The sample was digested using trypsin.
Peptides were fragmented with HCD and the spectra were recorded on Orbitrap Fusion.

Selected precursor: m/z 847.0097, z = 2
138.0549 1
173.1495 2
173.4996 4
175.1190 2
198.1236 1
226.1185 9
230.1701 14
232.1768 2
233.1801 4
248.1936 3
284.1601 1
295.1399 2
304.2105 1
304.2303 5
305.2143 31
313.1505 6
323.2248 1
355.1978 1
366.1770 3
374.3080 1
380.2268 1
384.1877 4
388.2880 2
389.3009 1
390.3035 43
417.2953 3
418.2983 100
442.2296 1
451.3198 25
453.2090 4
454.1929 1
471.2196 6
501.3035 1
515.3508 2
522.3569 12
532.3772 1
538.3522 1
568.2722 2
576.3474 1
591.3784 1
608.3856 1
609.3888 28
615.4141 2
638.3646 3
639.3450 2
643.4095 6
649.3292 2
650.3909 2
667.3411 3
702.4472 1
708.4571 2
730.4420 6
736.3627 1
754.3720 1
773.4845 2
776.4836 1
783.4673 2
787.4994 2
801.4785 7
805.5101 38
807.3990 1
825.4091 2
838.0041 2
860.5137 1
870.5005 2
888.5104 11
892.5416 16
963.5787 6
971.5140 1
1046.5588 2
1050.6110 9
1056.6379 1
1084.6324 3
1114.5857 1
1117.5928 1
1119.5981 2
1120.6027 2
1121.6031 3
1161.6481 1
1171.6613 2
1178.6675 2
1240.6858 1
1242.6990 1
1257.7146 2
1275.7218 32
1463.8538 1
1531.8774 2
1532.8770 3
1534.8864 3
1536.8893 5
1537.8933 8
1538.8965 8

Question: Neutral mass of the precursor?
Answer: By the relation M = (m/z − 1.00728) × 2, M is 1692.005 Da.

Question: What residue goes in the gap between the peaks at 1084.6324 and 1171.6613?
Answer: Gap 87.0289: serine (S), residue mass 87.0320.

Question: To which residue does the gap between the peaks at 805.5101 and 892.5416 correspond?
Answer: The match is serine (S): gap 87.0315, residue mass 87.0320.

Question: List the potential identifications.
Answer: [TMTpro]-LPQSASPVSAK[TMTpro]
Est. probability: 99%

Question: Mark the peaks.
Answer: 418.2983 (b1), 390.3035 (a1), 805.5101 (y5), 1275.7218 (y10), 305.2143 (tag ion), 609.3888 (y3), 451.3198 (y1), 892.5416 (y6), 522.3569 (y2), 888.5104 (b6), 1050.6110 (y8), 226.1185 (int(PQ)), 801.4785 (b5), 643.4095 (b3), 313.1505 (int(PQS)), 963.5787 (y7), 471.2196 (int(PQSAS)), 730.4420 (b4), 384.1877 (int(PQSA)), 638.3646 (y10(2+)), 1084.6324 (b8), 708.4571 (y4), 1178.6675 (y9), 773.4845 (a5), 1171.6613 (b9), 1257.7146 (y10-18), 787.4994 (y5-18), 870.5005 (b6-18), 515.3508 (b2), 295.1399 (int(PQS-18)), 615.4141 (a3), 568.2722 (int(PQSASP)), 838.0041 (p-18(2+)), 783.4673 (b5-18), 198.1236 (int(PQ-28)), 702.4472 (a4), 1056.6379 (a8), 284.1601 (int(SPV)), 591.3784 (y3-18), 355.1978 (int(ASPV)), 860.5137 (a6), 1242.6990 (b10), 1161.6481 (y9-17)

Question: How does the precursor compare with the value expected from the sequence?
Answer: That is an error of -1.1 ppm, since the calculated m/z is 847.0106.

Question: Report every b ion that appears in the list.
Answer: b1, b2, b3, b4, b5, b6, b8, b9 and b10.

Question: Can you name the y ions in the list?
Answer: y1, y2, y3, y4, y5, y6, y7, y8, y9 and y10.